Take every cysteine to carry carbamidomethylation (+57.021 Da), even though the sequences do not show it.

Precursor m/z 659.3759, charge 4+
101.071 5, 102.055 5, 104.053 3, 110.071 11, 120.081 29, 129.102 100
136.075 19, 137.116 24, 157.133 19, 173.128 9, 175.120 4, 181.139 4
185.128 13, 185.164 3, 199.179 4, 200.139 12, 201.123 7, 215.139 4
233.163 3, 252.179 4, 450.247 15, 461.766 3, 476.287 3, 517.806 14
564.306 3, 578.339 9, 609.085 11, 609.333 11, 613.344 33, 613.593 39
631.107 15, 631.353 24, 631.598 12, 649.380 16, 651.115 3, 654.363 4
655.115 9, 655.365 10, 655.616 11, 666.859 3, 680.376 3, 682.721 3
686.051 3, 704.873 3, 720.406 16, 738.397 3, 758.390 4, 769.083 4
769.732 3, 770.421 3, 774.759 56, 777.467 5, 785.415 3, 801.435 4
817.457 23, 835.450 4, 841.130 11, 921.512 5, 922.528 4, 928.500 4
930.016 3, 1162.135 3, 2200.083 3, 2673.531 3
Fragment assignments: 101.071 (imm. Q), 102.055 (imm. E), 120.081 (imm. F), 136.075 (imm. Y), 157.133 (a2), 175.120 (y1), 185.128 (b2), 450.247 (y4), 476.287 (b4), 517.806 (y10^2+), 564.306 (y15^3+), 578.339 (y5), 613.344 (y21^4+), 613.593 (y21^4+ isotope), 631.107 (y22^4+), 631.353 (y22^4+ isotope), 631.598 (y22^4+ 2nd isotope), 649.380 (y6), 655.115 (precursor-NH3^4+), 655.365 (precursor-NH3^4+ isotope), 655.616 (precursor-NH3^4+ 2nd isotope), 720.406 (y19^3+), 774.759 (y20^3+), 777.467 (y7), 817.457 (y21^3+), 841.130 (y22^3+), 921.512 (y9)
Rank 1: LAKYNQLLRIEEELGSKAKFAGR, confident
Modified residues: none | Chemical formula: C118H196N34O34 | Monoisotopic mass: 2633.4653 Da | Mass error: +3.5 ppm | Matched intensity: 60% | Bond coverage: 12 of 22 | From protein: Alpha-enolase (ENO1, P06733) | Protein positions: 404-426 | Precursor neutral mass: 2633.474 Da | Residues whose order the peaks leave open: N5-L8, R9-E13, G15-S16, F20-G22

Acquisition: Source species: Homo sapiens. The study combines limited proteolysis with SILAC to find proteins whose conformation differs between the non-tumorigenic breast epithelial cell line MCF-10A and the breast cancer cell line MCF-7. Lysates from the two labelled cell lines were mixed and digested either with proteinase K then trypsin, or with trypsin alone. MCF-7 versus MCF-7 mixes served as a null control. Recorded for this sample: material: cell lysate; method: SILAC, Q Exactive; silac pair: MCF-10A vs MCF-7. The sample was digested using trypsin. Acquired with HCD fragmentation.